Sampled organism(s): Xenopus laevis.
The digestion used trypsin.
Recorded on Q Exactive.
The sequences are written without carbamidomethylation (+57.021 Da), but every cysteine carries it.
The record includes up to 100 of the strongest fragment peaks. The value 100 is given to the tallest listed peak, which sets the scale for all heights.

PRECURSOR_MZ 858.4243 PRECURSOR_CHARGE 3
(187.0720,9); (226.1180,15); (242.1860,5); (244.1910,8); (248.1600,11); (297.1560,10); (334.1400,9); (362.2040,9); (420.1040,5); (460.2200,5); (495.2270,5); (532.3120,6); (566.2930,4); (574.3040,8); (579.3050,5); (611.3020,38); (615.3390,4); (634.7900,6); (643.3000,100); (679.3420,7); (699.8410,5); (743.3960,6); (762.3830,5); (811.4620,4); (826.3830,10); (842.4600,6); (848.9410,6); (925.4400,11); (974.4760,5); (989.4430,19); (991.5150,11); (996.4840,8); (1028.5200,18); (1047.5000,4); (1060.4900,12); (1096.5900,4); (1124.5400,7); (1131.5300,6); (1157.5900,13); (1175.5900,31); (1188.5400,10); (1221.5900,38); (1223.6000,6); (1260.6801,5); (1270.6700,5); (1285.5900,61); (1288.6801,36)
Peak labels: 248.16 is y2 +TK; 362.20 is y3 +N; 532.31 is y5 +GL; 679.34 is y6 +M[Oxidation]; 826.38 is y7 +M[Oxidation]; 989.44 is y8 +Y; 495.23 is y8++; 1060.49 is y9 +A; 1131.53 is y10 +A; 1188.54 is y11 +G; 1285.59 is y12 +P; 643.30 is y12++; 699.84 is y13++ +L; 242.19 is b2 +LK; 743.40 is b7; 842.46 is b8 +V; 1028.52 is b10 +GE; 1175.59 is b11 +F; 1288.68 is b12 +L; 762.38 is y7-CH4SO; 925.44 is y8-CH4SO; 996.48 is y9-CH4SO; 1124.54 is y11-CH4SO; 611.30 is y12-CH4SO++; 634.79 is y12-NH3++; 1221.59 is y23-H2O++; 1157.59 is b11-H2O; 579.31 is b11-H2O++; 1270.67 is b12-H2O; 1260.68 is a12; 187.07 is GE internal; 226.12 is PGA internal; 297.16 is PGAA internal; 334.14 is GEF internal; 460.22 is PGAAY internal
Putative peptide: LKSVGEEVGEFLPGAAYM[Oxidation]M[Oxidation]GLNTK
Reliability: near certain
Molecular formula: C113H181N27O37S2
Intensity explained: 89%
Bond coverage: 15 of 23
Precursor neutral mass: 2572.251 Da